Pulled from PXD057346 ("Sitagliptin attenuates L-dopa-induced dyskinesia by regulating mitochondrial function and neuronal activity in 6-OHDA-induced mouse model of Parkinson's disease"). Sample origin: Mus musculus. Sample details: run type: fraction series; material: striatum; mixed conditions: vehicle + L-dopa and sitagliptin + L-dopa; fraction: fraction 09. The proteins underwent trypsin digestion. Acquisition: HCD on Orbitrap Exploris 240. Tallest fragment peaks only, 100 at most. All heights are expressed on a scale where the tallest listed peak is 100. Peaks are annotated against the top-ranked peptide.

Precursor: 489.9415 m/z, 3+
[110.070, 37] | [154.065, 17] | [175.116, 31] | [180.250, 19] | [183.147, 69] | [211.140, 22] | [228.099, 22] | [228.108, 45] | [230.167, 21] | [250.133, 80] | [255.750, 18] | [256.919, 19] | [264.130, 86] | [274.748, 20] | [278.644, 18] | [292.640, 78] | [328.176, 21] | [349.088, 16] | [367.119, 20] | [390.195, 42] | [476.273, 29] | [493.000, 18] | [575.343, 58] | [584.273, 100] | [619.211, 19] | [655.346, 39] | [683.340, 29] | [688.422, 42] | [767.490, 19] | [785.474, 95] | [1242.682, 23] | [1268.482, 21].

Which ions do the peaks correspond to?
y(1) (175.116); y(4) (476.273); y(5) (575.343); y(6) (688.422); y(7) (785.474); b(1) (390.195); b(2)^2 (264.130); b(3) (584.273); b(3)^2 (292.640); b(4) (683.340); a(4) (655.346); PL-CO internal (183.147); PL internal (211.140); Imm-H (110.070); cleaved tag (230.167)

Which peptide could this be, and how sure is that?
1. [+229.1629]-C[+57.0215]HGVPLVTISR: almost certain

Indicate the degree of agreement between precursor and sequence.
Using the theoretical m/z of 489.9483, one obtains an error of -13.9 ppm.

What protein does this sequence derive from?
Dihydropyrimidinase-related protein 5 (Dpysl5, Q9EQF6), residues 432 to 442; number of other genes with the same peptide: 1.

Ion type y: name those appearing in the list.
y1, y4, y5, y6 and y7.

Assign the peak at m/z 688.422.
The identity of the m/z 688.422 peak is y(6): the last 6 residues (LVTISR), charge 1+.